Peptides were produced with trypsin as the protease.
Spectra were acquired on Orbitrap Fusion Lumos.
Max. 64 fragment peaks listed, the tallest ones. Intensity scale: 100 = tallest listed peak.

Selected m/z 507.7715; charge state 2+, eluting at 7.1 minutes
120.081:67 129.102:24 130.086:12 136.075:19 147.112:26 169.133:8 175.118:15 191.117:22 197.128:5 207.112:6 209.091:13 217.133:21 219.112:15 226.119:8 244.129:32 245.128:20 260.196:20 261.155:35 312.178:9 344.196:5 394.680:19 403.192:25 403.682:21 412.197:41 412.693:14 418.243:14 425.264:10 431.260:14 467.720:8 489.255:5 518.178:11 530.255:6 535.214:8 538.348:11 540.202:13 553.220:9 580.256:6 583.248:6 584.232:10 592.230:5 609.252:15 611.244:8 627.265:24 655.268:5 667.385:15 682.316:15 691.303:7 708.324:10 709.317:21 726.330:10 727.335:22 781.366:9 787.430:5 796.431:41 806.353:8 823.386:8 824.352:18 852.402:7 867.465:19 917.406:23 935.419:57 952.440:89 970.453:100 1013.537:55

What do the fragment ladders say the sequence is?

From precursor m/z 507.7715 and charge 2+, the neutral mass comes to 1013.528 Da.

y ions: C-terminus first, starting mass water plus a proton (19.018):
y1 175.118: +156.100 = R
y2 312.178: +137.060 = H
y3 425.264: +113.086 = L/I
y4 538.348: +113.084 = L/I
y5 667.385: +129.037 = E
y6 796.431: +129.046 = E
y7 867.465: +71.034 = A
From the last y ion to the whole peptide (MH+): 147.07 = F

The spectrum is assigned to FAEELIHR, calculated mass 1013.529 Da. Telling L from I takes more than these masses.

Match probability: 0.99
Labelled peaks: {"120.081": "imm(F)", "175.118": "y1", "191.117": "a2", "219.112": "b2", "312.178": "y2", "425.264": "y3", "538.348": "y4", "667.385": "y5", "796.431": "y6", "867.465": "y7"}